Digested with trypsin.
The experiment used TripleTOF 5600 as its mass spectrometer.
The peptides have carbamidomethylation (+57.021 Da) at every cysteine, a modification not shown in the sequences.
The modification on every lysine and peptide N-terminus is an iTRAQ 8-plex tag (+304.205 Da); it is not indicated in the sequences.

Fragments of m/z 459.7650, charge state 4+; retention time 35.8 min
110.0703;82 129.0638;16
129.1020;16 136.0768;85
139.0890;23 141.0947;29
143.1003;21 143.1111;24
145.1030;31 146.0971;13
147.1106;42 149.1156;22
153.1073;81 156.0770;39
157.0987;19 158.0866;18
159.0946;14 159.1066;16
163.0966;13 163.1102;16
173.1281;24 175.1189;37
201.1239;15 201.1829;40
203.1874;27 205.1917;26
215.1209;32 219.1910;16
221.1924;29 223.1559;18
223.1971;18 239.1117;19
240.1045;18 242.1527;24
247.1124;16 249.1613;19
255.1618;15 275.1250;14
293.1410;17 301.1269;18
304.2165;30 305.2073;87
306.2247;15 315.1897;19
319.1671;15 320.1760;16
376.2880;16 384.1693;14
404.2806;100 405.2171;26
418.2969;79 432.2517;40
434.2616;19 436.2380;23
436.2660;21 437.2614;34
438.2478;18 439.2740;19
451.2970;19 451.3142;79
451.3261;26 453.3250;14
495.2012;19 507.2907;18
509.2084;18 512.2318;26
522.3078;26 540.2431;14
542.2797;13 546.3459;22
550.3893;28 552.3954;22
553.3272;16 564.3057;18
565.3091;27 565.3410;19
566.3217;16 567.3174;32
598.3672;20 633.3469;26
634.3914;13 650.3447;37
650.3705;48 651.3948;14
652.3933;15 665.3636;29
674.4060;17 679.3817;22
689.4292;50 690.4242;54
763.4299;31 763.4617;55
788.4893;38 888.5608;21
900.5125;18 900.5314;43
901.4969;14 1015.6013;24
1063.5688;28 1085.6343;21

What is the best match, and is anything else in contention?
VIQQYHLQYLAR (prob. 98%)

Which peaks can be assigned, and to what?
b1 (404.2806) | immonium Y (136.0768) | immonium H (110.0703) | y5 (650.3705) | y1 (175.1189) | y8 (1063.5688) | y4 (522.3078) | y5-NH3 (633.3469) | y7 (900.5125) | a1 (376.2880)

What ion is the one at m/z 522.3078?
Ion y4 is the peak at m/z 522.3078: the last 4 residues (YLAR), charge 1+.